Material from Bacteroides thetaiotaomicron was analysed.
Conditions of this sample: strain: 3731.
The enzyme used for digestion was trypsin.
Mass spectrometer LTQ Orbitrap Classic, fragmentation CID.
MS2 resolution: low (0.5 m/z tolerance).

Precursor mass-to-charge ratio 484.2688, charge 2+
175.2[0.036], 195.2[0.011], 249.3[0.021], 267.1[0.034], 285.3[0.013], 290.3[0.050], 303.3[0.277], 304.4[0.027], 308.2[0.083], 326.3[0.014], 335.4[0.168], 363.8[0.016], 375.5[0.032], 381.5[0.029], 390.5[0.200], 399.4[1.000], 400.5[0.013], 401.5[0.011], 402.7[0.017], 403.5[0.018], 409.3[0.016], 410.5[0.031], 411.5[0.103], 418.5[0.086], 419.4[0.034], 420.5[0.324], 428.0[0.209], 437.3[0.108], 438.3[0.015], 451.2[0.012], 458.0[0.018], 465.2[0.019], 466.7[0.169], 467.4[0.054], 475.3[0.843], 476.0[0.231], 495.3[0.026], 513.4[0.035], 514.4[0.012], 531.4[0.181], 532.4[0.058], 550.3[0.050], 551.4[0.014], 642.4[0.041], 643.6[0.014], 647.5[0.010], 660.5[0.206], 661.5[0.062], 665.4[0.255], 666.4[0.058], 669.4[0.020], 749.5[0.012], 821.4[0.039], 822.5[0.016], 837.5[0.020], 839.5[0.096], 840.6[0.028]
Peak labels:
290.3  b3-18
303.3  y2
308.2  b3
390.5  y6-18(2+)
399.4  y6(2+)
411.5  b7(2+)
418.5  y3
419.4  y3 13C
428.0  y7(2+)
437.3  b4
438.3  b4 13C
475.3  parent-18(2+)
513.4  y4-18
531.4  y4
550.3  b5
551.4  b5 13C
642.4  y5-18
643.6  y5-18 13C
660.5  y5
661.5  y5 13C
665.4  b6
666.4  b6 13C
821.4  b7
822.5  b7 13C
Sequences that fit:
1) LGHEIDRK: 99%
Mods: none
Monoisotopic mass: 966.5247 Da
Precursor mass error: -1.7 ppm
Intensity explained: 71%
Protein match: Large ribosomal subunit protein bL9 (rplI, Q8A5S7)
Position in protein: 105-112
Species: Bacteroides thetaiotaomicron
Observed mass: 966.523 Da